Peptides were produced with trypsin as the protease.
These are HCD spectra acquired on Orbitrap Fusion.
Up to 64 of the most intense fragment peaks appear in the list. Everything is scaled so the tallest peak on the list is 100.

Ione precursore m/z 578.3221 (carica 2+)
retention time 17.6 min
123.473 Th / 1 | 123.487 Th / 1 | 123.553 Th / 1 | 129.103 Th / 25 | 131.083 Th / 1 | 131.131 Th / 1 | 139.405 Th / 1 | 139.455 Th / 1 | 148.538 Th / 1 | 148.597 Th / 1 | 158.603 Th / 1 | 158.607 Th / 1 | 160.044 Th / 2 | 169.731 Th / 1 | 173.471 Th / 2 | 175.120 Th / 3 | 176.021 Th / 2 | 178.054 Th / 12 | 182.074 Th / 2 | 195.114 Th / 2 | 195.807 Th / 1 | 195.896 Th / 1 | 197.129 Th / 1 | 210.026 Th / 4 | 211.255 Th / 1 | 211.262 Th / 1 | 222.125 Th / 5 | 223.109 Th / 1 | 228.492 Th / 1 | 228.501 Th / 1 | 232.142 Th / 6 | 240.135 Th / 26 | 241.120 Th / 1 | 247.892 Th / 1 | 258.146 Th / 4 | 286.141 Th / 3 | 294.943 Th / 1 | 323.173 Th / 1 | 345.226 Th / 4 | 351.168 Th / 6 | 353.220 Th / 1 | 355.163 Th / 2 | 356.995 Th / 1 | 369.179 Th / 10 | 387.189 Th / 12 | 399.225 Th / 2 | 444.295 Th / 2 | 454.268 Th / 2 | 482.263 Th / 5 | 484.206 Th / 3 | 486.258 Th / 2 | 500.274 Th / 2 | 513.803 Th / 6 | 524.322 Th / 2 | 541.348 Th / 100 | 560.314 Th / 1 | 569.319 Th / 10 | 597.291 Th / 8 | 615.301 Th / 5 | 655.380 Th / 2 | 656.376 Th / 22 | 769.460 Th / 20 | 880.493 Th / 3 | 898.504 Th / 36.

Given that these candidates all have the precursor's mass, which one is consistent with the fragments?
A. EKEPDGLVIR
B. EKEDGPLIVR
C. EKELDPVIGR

C, sequence EKELDPVIGR. Matched b and y fragment ions: 6 for A, 6 for B and 13 for C.

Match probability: 0.99
Fragment assignments: 541.348 -> y5; 898.504 -> y8; 240.135 -> b2-H2O; 656.376 -> y6; 769.460 -> y7; 387.189 -> b3; 369.179 -> b3-H2O; 569.319 -> p-H2O 2+; 597.291 -> b5-H2O; 232.142 -> y2; 513.803 -> y9 2+; 482.263 -> b4-H2O; 615.301 -> b5; 258.146 -> b2; 345.226 -> y3; 880.493 -> y8-H2O; 175.120 -> y1; 444.295 -> y4; 500.274 -> b4; 524.322 -> y5-NH3; 486.258 -> int. KELD; 197.129 -> int. PV; 241.120 -> b2-NH3